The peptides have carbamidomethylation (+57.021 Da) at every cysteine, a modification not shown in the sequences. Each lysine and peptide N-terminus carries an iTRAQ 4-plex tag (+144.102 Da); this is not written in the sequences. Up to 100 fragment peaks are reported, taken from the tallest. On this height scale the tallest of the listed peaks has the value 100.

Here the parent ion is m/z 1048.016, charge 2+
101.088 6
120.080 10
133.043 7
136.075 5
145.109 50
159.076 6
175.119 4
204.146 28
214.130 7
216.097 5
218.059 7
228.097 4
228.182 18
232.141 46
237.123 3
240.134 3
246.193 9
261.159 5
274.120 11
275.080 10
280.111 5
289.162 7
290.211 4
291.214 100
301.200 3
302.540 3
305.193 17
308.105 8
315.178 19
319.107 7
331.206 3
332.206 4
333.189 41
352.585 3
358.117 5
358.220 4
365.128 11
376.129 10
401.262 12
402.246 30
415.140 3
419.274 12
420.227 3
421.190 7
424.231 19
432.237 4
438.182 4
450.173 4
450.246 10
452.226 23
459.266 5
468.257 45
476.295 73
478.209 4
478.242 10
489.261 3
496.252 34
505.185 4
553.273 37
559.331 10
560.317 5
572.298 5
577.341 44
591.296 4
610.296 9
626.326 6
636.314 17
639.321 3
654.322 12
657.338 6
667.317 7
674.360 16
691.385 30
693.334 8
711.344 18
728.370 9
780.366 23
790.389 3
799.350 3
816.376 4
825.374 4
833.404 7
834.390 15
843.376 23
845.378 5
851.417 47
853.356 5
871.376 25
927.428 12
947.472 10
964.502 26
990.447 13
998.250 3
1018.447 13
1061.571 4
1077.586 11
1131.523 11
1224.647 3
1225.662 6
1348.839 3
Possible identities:
* STYGTGCFLLCNTGQK (very strong)
Chemical formula: C84[13C]6H143N23[15N]2O28S2
Backbone bonds with an ion: 15 of 15
Fragment ions:
- y1, 291.21
- y3, 476.30
- whole tag, 145.11
- y6, 851.42
- b1, 232.14
- a3, 468.26
- y4, 577.34
- b2, 333.19
- b4, 553.27
- b3, 496.25
- y2-NH3, 402.25
- y5, 691.39
- a1, 204.15
- y7, 964.50
- b7, 871.38
- a7, 843.38
- b2-H2O, 315.18
- b6, 711.34
- b5-H2O, 636.31
- a2, 305.19
- y5-NH3, 674.36
- y6-NH3, 834.39
- a8, 990.45
- b8, 1018.45
- y2, 419.27
- y2-H2O, 401.26
- b5, 654.32
- y8, 1077.59
- int LC, 274.12
- int GCF, 365.13
- b9, 1131.52
- F immonium, 120.08
- b3-H2O, 478.24
- int CNT, 376.13
- int CN, 275.08
- y4-H2O, 559.33
- y7-NH3, 947.47
- b6-H2O, 693.33
- int CF, 308.11
- y6-H2O, 833.40
- C(cam) immonium, 133.04
- int GC, 218.06
- int TGC, 319.11
- int CFL, 421.19
- a5, 626.33
- int GT, 159.08
- y3-NH3, 459.27
- int CF-CO, 280.11
- y4-NH3, 560.32
- Y immonium, 136.08
- b7-H2O, 853.36
- int NT, 216.10
- int FL, 261.16
- int CNT-H2O, 358.12
- int GCFL, 478.21
- y9, 1224.65

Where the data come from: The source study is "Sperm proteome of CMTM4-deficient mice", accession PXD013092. Sample origin: Mus musculus. Conditions of this sample: material: sperm; itraq mix: Cmtm4 knockout and wild type. Proteins were cut into peptides with trypsin. Acquisition was done on Q Exactive.